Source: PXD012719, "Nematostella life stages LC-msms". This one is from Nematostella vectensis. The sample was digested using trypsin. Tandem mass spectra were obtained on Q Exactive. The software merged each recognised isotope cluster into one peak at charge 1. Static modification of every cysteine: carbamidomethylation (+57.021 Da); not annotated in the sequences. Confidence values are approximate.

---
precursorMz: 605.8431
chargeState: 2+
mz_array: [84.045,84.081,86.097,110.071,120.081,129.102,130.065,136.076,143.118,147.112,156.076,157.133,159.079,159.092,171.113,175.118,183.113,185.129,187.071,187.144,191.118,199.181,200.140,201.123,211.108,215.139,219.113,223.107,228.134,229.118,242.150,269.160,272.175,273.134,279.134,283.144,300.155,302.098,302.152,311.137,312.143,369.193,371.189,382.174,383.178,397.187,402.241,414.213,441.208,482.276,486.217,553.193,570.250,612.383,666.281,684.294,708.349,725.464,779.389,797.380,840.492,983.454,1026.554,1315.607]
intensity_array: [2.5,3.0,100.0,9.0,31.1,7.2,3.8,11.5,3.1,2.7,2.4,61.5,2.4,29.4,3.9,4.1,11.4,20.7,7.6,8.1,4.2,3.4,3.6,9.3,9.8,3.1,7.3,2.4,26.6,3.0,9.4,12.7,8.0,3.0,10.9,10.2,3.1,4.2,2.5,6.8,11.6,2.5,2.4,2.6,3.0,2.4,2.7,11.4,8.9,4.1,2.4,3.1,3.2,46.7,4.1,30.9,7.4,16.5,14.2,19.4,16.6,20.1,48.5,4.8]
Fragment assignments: 175.12 is y1 +R, 402.24 is y3 +NI, 612.38 is y5 +PI, 725.46 is y6 +L, 840.49 is y7 +D, 1026.55 is y9 +GE, 185.13 is b2 +AI, 242.15 is b3 +G, 371.19 is b4 +E, 486.22 is b5 +D, 157.13 is a2, 143.12 is internal IG-CO, 171.11 is internal IG, 187.07 is internal GE, 200.14 is internal IN-CO, 201.12 is internal DL-CO, 228.13 is internal IN, 229.12 is internal DL, 300.16 is internal IGE, 302.10 is internal GED, 84.05 is imm(E-H2O), 86.10 is imm(L/I)
Call: AIGEDLPINIR
P(correct): 99%
Precursor error: -0.1 ppm; Matched intensity: 53%; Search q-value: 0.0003; Measured neutral mass: 1209.672 Da; Stretches of unproven order: A1-I2, P7-I8, N9-I10